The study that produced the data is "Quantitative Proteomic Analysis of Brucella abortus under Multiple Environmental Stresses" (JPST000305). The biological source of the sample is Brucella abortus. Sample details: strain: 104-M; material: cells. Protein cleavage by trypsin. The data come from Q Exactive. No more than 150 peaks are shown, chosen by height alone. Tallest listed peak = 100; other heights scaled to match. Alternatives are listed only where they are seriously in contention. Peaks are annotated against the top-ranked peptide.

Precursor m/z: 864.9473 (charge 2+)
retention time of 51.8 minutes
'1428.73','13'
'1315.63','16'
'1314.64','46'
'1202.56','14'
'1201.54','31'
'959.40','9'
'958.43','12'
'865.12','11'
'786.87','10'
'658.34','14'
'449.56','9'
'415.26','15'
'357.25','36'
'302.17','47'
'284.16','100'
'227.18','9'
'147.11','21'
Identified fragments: y1 at 147.11; y3 at 357.25; y6 at 658.34; y10 at 1201.54; y11 at 1314.64; b3 at 302.17; b4 at 415.26; b3-H2O at 284.16; internal LI at 227.18
Candidate: STLILDQYHADDPLK (high)
Modified residues: none | Calculated monoisotopic mass: 1727.8730 Da | Mass error: +4.1 ppm | Intensity explained: 77% | Bond coverage: 6 of 14 | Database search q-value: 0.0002 | Taxon: Brucella abortus | Neutral mass: 1727.880 Da | Stretches of unproven order: S1-L3, D6-H9, A10-D12, P13-L14